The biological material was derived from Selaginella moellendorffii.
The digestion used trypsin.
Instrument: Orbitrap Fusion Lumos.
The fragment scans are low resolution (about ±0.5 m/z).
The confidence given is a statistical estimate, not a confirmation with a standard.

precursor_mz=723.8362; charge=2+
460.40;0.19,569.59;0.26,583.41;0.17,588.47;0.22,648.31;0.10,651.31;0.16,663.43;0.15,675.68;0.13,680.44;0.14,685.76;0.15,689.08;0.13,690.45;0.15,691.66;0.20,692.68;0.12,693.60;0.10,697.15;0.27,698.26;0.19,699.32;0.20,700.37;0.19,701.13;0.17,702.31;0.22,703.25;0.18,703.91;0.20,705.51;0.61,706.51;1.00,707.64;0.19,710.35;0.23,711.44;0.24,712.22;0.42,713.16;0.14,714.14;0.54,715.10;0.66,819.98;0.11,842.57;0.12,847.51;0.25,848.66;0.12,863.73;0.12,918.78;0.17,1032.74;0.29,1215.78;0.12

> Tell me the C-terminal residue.
Arginine (R)

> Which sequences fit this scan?
LADDNAQMQEVGR - 99%

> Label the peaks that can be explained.
715.10 [precursor-H2O^2+] | 1032.74 [y(9)] | 847.51 [y(7)] | 711.44 [b(7)-NH3] | 710.35 [b(7)-H2O] | 588.47 [y(5)] | 460.40 [y(4)] | 583.41 [b(6)-NH3] | 1215.78 [b(11)] | 848.66 [y(7) M+1]

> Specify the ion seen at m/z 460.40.
m/z 460.40 is assigned as y(4), that is, the last 4 residues (EVGR), charge 1+.

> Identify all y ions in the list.
y4, y5, y7 and y9.

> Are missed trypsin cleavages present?
Missed sites: 0.